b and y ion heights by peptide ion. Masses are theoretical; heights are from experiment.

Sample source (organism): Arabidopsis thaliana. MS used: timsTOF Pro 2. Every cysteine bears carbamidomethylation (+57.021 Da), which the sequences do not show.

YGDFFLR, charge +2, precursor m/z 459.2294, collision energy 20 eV
- 221.09[100] "b2"
- 288.20[66] "y2"
- 336.12[77] "b3"
- 435.27[37] "y3"
- 582.34[34] "y4"
- 697.37[61] "y5"
- 743.34[43] "b6"
- 754.39[60] "y6"

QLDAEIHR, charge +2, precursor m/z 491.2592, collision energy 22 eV
- 425.26[100] "y3"
- 428.21[87] "b4"
- 554.30[21] "y4"
- 625.34[70] "y5"
- 740.37[46] "y6"
- 853.45[72] "y7"

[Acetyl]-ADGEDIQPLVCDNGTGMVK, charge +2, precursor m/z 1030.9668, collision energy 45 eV
- 415.15[27] "b4"
- 530.17[100] "b5"
- 643.26[45] "b6"
- 706.36[31] "y7"
- 771.32[41] "b7"
- 821.38[54] "y8"
- 868.37[35] "b8"
- 981.41[50] "y9"
- 1080.48[20] "y10"
- 1290.62[5] "y12"

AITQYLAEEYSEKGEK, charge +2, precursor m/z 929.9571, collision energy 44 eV
- 414.23[34] "b4"
- 461.27[63] "y4"
- 577.30[100] "b5"
- 590.31[32] "y5"
- 677.35[44] "y6"
- 761.42[26] "b7"
- 840.41[79] "y7"
- 969.45[6] "y8"
- 1098.49[16] "y9"
- 1169.53[58] "y10"
- 1282.62[52] "y11"
- 1445.68[24] "y12"

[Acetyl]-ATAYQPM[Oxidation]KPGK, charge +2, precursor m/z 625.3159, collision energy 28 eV
- 286.14[100] "b3"
- 301.19[44] "y3"
- 429.28[41] "y4"
- 449.20[48] "b4"
- 673.37[67] "y6"
- 801.43[21] "y7"
- 964.49[37] "y8"
- 1035.53[28] "y9"
- 1103.52[23] "b10"
- 1136.58[31] "y10"

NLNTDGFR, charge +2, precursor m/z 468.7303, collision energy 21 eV
- 228.13[94] "b2"
- 379.21[66] "y3"
- 443.22[79] "b4"
- 494.24[75] "y4"
- 595.28[100] "y5"
- 709.33[91] "y6"
- 822.41[62] "y7"

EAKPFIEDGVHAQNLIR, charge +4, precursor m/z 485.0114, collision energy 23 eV
- 426.25[45] "y7^2"
- 504.29[100] "y9^2"
- 561.80[79] "y10^2"
- 626.33[73] "y11^2"
- 682.87[58] "y12^2"
- 714.43[82] "y6"
- 815.43[31] "b7"
- 851.48[24] "y7"

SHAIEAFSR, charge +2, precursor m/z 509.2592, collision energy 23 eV
- 225.10[54] "b2"
- 296.14[82] "b3"
- 480.26[73] "y4"
- 609.30[67] "y5"
- 722.38[80] "y6"
- 793.42[100] "y7"

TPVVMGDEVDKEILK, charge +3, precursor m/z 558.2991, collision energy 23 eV
- 298.18[74] "b3"
- 373.23[68] "y6^2"
- 397.24[43] "b4"
- 528.29[86] "b5"
- 630.42[100] "y5"
- 638.83[96] "y11^2"
- 688.36[68] "y12^2"
- 700.33[24] "b7"
- 707.35[97] "b13^2"
- 737.89[68] "y13^2"
- 844.51[44] "y7"
- 973.56[46] "y8"
- 1413.69[9] "b13"

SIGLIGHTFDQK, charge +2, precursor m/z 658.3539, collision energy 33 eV
- 258.14[100] "b3"
- 371.23[67] "b4"
- 390.20[67] "y3"
- 484.31[61] "b5"
- 537.27[57] "y4"
- 638.31[73] "y5"
- 775.37[65] "y6"
- 832.39[86] "y7"
- 926.51[44] "b9"
- 945.48[66] "y8"
- 1041.54[52] "b10"
- 1058.56[61] "y9"
- 1115.58[77] "y10"
- 1169.59[78] "b11"